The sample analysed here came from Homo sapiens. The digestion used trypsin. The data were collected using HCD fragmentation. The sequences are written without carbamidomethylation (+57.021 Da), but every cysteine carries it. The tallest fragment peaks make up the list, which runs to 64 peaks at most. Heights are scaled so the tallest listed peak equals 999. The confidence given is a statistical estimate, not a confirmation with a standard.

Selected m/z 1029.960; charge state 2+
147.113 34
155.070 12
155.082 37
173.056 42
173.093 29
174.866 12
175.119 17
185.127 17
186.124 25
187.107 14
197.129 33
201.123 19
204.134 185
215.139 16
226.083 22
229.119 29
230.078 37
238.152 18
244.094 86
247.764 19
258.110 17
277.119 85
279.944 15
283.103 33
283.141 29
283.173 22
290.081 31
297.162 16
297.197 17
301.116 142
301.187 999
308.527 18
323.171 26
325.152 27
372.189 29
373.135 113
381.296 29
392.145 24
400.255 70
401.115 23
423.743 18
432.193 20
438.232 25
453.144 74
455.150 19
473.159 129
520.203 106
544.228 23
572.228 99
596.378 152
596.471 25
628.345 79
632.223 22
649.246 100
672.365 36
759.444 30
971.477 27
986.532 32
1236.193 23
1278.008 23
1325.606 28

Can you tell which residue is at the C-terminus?
Lysine (K).

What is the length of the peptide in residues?
Residue count: 18.

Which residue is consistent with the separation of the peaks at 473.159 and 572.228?
Observed 99.069, residue mass 99.068, matched to valine (V).

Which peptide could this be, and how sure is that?
(carb)-EAGDGVFECEYYPVVPGK (99%)

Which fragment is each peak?
y1 (147.113), int PG (155.082), b1 (173.056), y2-18 (186.124), y2-17 (187.107), int PV (197.129), y2 (204.134), b2-18 (226.083), int GDG (230.078), b2 (244.094), int FE (277.119), b3-18 (283.103), int EC (290.081), b3 (301.116), y3 (301.187), y4 (400.255), int CEY (453.144), b5-18 (455.150), b5 (473.159), b6 (572.228), y6 (596.378), y7 (759.444)

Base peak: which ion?
The ion at m/z 301.187 is y3, corresponding to the last 3 residues (PGK), charge 1+.

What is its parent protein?
Filamin-C (FLNC, Q14315), residues 527 to 544.

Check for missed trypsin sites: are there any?
The peptide contains none.